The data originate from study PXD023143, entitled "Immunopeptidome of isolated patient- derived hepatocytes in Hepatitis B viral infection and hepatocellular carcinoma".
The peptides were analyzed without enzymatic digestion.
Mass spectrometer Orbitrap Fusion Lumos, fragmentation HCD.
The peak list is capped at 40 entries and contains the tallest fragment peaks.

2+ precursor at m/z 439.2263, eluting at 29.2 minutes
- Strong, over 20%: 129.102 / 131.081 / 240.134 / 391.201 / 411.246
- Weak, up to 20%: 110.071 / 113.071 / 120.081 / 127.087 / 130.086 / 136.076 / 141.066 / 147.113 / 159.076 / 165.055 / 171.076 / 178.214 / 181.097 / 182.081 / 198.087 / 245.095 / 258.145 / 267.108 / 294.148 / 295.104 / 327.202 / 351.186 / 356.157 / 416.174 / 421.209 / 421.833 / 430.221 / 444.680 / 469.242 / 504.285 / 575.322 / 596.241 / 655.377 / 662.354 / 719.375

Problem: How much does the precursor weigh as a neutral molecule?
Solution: It is 876.438 Da, since (m/z − 1.00728) × 2 gives that value.

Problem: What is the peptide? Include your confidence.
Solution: GTGSAIPM[Oxidation]K
Estimated confidence: secure, 99%

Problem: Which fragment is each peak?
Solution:
m/z 129.102: y1-H2O
m/z 130.086: y1-NH3
m/z 131.081: a2
m/z 141.066: b2-H2O
m/z 147.113: y1
m/z 159.076: b2
m/z 198.087: b3-H2O
m/z 245.095: internal PM[Oxidation]
m/z 294.148: y2
m/z 327.202: y3-CH4SO
m/z 351.186: y7-H2O^2
m/z 356.157: b5-H2O
m/z 391.201: y3
m/z 430.221: precursor-H2O^2
m/z 469.242: b6-H2O
m/z 504.285: y4
m/z 575.322: y5
m/z 655.377: y7-CH4SO
m/z 662.354: y6
m/z 719.375: y7

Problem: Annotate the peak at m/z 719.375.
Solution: The m/z 719.375 peak is y7, meaning the last 7 residues (GSAIPMK), charge 1+.